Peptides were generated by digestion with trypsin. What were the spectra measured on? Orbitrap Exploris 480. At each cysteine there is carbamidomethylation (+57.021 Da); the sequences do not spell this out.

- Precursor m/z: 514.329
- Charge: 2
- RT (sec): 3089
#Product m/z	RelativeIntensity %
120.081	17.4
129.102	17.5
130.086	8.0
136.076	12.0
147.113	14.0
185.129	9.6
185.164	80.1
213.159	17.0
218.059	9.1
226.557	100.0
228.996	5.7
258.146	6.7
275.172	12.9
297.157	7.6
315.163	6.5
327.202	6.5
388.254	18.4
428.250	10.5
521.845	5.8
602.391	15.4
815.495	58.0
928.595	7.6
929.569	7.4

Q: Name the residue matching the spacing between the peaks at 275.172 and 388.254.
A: Gap 113.082: leucine or isoleucine (L/I), residue mass 113.084.

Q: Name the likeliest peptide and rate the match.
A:
* VLGGVTILQK, 0.99

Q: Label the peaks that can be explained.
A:
129.102 y1-H2O
130.086 y1-NH3
147.113 y1
185.164 a2
213.159 b2
258.146 y2-NH3
275.172 y2
315.163 GGVT internal
327.202 b4
388.254 y3
602.391 y5
815.495 y8
928.595 y9

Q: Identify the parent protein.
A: ATP-dependent (S)-NAD(P)H-hydrate dehydratase (DAEQUDRAFT_710584, A0A165QDY7, Daedalea quercina), residues 193 to 202 (not unique: other genes encoding it, 1).

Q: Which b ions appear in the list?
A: b2 and b4.

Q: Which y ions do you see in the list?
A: y1, y2, y3, y5, y8 and y9.

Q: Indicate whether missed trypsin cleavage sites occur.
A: Zero missed sites.